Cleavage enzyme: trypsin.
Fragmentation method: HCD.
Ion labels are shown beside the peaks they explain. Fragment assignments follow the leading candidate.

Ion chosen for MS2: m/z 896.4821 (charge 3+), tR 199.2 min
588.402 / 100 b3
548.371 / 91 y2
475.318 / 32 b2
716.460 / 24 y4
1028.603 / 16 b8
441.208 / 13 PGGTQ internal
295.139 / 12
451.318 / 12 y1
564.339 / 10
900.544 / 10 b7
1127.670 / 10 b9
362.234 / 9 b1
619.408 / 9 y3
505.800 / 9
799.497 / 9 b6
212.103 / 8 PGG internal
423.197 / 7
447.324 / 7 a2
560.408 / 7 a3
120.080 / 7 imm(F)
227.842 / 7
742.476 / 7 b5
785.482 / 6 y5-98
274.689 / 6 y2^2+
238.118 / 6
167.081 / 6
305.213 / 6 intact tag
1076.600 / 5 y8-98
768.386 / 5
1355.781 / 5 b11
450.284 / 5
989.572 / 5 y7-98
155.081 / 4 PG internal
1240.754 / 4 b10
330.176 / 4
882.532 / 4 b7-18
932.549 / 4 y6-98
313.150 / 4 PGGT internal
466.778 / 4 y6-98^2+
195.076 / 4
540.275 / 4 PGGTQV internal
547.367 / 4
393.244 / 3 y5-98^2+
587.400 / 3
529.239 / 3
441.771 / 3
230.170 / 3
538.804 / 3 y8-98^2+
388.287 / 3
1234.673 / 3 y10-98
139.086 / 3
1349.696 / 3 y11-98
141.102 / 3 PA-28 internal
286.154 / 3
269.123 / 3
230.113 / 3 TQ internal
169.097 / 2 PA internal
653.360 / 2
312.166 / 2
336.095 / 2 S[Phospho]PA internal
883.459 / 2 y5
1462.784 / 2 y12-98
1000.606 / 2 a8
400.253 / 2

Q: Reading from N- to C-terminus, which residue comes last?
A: K, lysine.

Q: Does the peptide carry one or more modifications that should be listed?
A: Yes. To be listed: a TMTpro tag on the N-terminus, phosphorylation on S17 and a TMTpro tag on K21.

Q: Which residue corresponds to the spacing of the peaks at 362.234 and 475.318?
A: Gap 113.084: leucine or isoleucine (L/I), residue mass 113.084.

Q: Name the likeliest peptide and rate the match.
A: [TMTpro]-GLLPGGTQVLDGTSGFS[Phospho]PAPK[TMTpro] - 99%

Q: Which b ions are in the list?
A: b1, b2, b3, b5, b6, b7, b8, b9, b10 and b11.

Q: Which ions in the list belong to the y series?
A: y1, y2, y3, y4 and y5.

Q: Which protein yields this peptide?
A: Cyclin-L2 (CCNL2, Q96S94), residues 314 to 334.